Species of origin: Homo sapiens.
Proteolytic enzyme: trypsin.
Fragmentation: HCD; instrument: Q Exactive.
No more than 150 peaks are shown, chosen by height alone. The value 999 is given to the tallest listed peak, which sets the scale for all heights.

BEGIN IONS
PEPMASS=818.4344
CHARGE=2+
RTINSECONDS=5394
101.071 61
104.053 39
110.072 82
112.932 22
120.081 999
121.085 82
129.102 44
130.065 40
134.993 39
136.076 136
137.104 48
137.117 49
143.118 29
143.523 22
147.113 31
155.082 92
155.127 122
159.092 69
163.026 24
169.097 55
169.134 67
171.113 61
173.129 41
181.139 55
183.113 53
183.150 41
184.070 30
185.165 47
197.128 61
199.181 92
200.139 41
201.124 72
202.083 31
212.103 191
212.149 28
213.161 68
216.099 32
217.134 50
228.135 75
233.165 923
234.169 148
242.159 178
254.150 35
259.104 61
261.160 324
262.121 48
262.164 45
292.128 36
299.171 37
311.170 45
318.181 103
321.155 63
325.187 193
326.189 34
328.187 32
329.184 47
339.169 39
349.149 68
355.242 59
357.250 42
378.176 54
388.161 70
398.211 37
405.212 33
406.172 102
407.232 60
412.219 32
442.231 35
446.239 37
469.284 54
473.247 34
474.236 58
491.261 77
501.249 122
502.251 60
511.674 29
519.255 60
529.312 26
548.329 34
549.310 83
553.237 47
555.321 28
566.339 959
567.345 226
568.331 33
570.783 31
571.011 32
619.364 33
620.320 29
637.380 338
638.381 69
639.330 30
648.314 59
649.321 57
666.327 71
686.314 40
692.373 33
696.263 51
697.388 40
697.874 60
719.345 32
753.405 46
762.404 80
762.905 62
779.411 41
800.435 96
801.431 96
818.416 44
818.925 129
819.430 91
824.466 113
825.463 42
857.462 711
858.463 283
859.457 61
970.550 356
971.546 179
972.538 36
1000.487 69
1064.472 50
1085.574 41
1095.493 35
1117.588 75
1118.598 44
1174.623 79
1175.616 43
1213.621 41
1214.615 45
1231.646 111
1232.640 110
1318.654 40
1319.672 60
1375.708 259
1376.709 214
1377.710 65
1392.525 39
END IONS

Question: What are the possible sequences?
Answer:
1. FLGSGGFIGYAPNLSK(+8), probability 0.99

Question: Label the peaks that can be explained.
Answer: 120.081 is Imm-F; 121.085 is Imm-F isotope; 136.076 is Imm-Y; 137.117 is y1-H2O; 143.118 is int(LG-CO); 155.127 is y1; 169.097 is int(AP); 171.113 is int(LG); 173.129 is int(LS-CO); 183.113 is int(LS-H2O); 184.070 is int(GSG-H2O); 200.139 is int(NL-CO); 201.124 is int(LS); 202.083 is int(GSG); 212.103 is int(PN); 228.135 is int(NL); 233.165 is a2; 234.169 is a2 isotope; 242.159 is y2; 259.104 is int(GSGG); 261.160 is b2; 262.121 is int(GGF); 262.164 is b2 isotope; 292.128 is int(GYA); 318.181 is b3; 325.187 is int(PNL); 326.189 is int(PNL) isotope; 349.149 is int(SGGF); 355.242 is y3; 405.212 is b4; 412.219 is int(PNLS); 469.284 is y4; 491.261 is a6; 501.249 is b6-H2O; 502.251 is b6-H2O isotope; 519.255 is b6; 548.329 is y5-H2O; 549.310 is y5-NH3; 566.339 is y5; 567.345 is y5 isotope; 619.364 is y6-H2O; 637.380 is y6; 638.381 is y6 isotope; 648.314 is b7-H2O; 666.327 is b7; 779.411 is b8; 800.435 is y7; 801.431 is y7 isotope; 857.462 is y8; 858.463 is y8 isotope; 970.550 is y9; 971.546 is y9 isotope; 1174.623 is y11; 1175.616 is y11 isotope; 1214.615 is y12-NH3; 1231.646 is y12; 1232.640 is y12 isotope; 1375.708 is y14; 1376.709 is y14 isotope; 1377.710 is y14 2nd isotope

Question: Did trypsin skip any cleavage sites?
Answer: None were missed.

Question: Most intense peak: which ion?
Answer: Peak at m/z 120.081, assigned Imm-F: the immonium ion of phenylalanine.